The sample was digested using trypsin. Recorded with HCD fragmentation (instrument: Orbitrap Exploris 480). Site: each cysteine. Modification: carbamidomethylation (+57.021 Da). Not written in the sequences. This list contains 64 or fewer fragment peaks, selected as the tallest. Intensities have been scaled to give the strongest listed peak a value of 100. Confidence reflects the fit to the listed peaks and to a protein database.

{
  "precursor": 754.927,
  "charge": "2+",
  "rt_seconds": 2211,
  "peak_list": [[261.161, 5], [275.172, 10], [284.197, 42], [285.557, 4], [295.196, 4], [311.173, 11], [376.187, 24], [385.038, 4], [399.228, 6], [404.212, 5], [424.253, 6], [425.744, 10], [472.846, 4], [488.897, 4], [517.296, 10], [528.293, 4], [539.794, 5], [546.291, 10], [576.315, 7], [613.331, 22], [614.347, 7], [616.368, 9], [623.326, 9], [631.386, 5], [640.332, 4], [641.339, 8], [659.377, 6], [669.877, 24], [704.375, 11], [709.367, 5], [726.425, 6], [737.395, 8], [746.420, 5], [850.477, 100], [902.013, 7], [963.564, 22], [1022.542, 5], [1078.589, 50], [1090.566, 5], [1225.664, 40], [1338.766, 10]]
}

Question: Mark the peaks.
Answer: 275.172 is y3; 404.212 is y4; 517.296 is y5; 616.368 is y6; 850.477 is y8; 425.744 is y8^2+; 963.564 is y9; 1078.589 is y10; 539.794 is y10^2+; 1225.664 is y11; 613.331 is y11^2+; 669.877 is y12^2+; 726.425 is y13^2+; 284.197 is b3; 546.291 is b5; 659.377 is b6; 631.386 is a6; 746.420 is p-NH3^2+; 261.161 is int(LF); 376.187 is int(LFD); 576.315 is int(PHVLE)

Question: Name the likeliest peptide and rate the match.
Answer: GILFDLPHVLEGAK - secure, 99%

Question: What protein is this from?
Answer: SAM-dependent methyltransferase (BHS09_10905, A0AAE6FY80), residues 201 to 214 (not unique: other genes encoding it, 1).

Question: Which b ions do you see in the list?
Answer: b3, b5 and b6.